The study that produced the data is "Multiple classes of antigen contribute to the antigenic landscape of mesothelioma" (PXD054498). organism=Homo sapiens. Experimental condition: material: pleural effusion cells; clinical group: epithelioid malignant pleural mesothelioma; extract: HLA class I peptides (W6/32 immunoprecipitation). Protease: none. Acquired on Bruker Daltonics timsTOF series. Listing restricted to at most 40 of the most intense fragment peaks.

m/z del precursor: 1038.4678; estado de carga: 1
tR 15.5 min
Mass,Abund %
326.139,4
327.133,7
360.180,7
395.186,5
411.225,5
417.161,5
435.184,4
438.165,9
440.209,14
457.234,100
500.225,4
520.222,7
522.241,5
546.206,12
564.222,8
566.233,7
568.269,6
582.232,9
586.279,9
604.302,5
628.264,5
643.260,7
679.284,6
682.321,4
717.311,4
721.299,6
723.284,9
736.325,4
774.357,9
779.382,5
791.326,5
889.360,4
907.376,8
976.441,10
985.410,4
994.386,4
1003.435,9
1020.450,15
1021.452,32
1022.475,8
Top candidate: TYSTEPNNL (0.99)
Formula: C44H67N11O18
Bond coverage: 5 of 8
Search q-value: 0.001
Protein's organism: Homo sapiens
Measured neutral mass: 1037.461 Da
Peaks accounted for: internal PNN = 326.139; y3 = 360.180; b4-H2O = 435.184; y4-NH3 = 440.209; y4 = 457.234; b5-H2O = 564.222; y5-H2O = 568.269; b5 = 582.232; y5 = 586.279; b6 = 679.284; y7 = 774.357; b8-H2O = 889.360; b8 = 907.376; parent-H2O = 1020.450; parent-NH3 = 1021.452